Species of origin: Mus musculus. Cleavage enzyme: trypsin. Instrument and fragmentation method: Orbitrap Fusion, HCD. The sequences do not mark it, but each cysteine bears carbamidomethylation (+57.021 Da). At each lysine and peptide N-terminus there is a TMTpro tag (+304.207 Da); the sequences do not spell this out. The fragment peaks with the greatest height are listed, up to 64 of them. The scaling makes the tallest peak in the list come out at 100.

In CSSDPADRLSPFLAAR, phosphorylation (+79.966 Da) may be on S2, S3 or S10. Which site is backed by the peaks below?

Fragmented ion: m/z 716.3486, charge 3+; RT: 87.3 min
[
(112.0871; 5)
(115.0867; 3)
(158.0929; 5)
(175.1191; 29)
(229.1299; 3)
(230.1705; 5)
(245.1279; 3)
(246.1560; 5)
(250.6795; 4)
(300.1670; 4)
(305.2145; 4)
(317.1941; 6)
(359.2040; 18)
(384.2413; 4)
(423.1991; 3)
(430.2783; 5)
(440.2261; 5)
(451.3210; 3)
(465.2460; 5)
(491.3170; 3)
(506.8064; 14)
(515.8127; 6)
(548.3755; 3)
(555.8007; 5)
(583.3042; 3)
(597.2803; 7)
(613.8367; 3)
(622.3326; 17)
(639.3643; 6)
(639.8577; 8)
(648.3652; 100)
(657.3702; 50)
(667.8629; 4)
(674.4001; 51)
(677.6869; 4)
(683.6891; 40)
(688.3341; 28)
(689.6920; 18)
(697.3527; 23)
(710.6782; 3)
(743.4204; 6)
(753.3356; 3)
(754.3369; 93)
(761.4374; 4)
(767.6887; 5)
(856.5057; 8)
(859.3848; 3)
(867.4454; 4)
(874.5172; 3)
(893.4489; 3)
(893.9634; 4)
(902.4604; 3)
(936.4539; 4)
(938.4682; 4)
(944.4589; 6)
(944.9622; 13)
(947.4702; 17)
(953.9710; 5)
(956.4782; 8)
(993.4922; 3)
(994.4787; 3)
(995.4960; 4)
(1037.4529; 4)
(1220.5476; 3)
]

It is on S10, making the peptide CSSDPADRLS[+79.9663]PFLAAR. The ion evidence from b(8)^2+ at 597.2803, y(12)^2+ at 697.3527 and b(4) at 754.3369 matches a modified S10 and not a modification on S3. The assignment to S10 agrees with b(8)^2+ at 597.2803, y(12)^2+ at 697.3527 and b(4) at 754.3369, while the assignment to S2 does not.

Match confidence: 0.99
Annotated peaks: 175.1191 is y(1), 246.1560 is y(2), 317.1941 is y(3), 430.2783 is y(4), 674.4001 is y(6), 555.8007 is y(9)^2+, 697.3527 is y(12)^2+, 465.2460 is b(1), 754.3369 is b(4), 1037.4529 is b(7), 597.2803 is b(8)^2+, 859.3848 is b(12)^2+, 158.0929 is y(1)-17, 229.1299 is y(2)-17, 300.1670 is y(3)-17, 657.3702 is y(6)-17, 743.4204 is y(7)-98, 856.5057 is y(8)-98, 506.8064 is y(9)-98^2+, 648.3652 is y(12)-98^2+, 688.3341 is b(10)-98^2+, 902.4604 is b(14)-98^2+, 683.6891 is parent-98^3+, 710.6782 is parent-17^3+, 245.1279 is internal PF, 440.2261 is internal PADR, 112.0871 is Imm-R-17, 305.2145 is intact tag